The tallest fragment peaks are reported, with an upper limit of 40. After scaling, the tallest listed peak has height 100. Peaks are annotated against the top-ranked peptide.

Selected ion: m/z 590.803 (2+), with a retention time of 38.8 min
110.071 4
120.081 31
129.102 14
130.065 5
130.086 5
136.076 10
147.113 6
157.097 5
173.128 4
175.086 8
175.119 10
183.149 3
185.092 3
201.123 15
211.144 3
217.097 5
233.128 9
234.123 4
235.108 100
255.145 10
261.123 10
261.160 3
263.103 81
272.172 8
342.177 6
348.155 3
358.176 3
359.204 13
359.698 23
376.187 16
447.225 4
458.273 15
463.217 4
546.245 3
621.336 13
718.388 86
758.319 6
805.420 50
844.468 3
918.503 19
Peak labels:
m/z 235.11: a2
m/z 718.39: y6
m/z 263.10: b2
m/z 805.42: y7
m/z 120.08: imm F
m/z 359.70: y6^2
m/z 918.50: y8
m/z 376.19: b3
m/z 201.12: int. LS
m/z 458.27: y4
m/z 621.34: y5
m/z 359.20: y3
m/z 136.08: imm Y
m/z 261.12: int. PY
m/z 175.12: y1
m/z 255.15: y2-17
m/z 233.13: int. PY-28
m/z 272.17: y2
m/z 342.18: y3-17
m/z 157.10: int. SP-28
m/z 173.13: int. LS-28
m/z 447.23: int. SPYV
m/z 463.22: b4
m/z 358.18: b3-18
m/z 348.16: int. SPY
m/z 185.09: int. SP
m/z 261.16: int. FL
Peptide call: DFLSPYVSPR (near certain)
Molecular formula: C55H81N13O16 | Explained intensity: 89% | Cleavages seen: 8 of 9 | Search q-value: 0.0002 | Residues whose order the peaks leave open: D1-F2

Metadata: The biological material was derived from Salmo salar. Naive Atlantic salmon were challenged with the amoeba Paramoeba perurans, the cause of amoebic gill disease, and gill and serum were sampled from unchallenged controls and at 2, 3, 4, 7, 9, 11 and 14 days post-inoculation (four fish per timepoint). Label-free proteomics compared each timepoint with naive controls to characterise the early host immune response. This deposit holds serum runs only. Digested with trypsin. For these measurements the instrument was Q Exactive and fragmentation was done by HCD.